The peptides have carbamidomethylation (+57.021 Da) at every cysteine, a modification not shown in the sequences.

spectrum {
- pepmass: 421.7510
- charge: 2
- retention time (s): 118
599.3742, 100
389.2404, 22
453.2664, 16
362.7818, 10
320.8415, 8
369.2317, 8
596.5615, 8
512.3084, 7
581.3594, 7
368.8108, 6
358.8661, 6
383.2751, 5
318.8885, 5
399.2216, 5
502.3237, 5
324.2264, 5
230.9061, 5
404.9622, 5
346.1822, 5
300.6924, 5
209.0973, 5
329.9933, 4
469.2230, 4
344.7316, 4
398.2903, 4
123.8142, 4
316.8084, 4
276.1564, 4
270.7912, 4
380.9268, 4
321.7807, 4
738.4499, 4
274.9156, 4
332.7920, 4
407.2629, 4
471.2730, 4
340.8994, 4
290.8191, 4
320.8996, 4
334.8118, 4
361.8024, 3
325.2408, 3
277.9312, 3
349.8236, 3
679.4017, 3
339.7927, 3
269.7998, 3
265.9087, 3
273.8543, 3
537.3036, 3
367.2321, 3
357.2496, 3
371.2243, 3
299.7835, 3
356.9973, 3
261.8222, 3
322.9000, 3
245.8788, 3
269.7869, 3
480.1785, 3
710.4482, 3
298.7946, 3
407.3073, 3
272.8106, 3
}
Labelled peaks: 276.1564 y2, 324.2264 int PLL, 371.2243 y3-H2O, 389.2404 y3, 502.3237 y4, 581.3594 y5-H2O, 599.3742 y5, 710.4482 y6-NH3
Rank 1: DKPLLEK
Reliability: 0.40
Other contenders: DKLPLEK (0.20)

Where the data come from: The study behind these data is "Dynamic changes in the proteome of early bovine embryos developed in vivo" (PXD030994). Material from Bos taurus was analysed. Proteolysis: trypsin. Measurements were performed with timsTOF Pro as the instrument.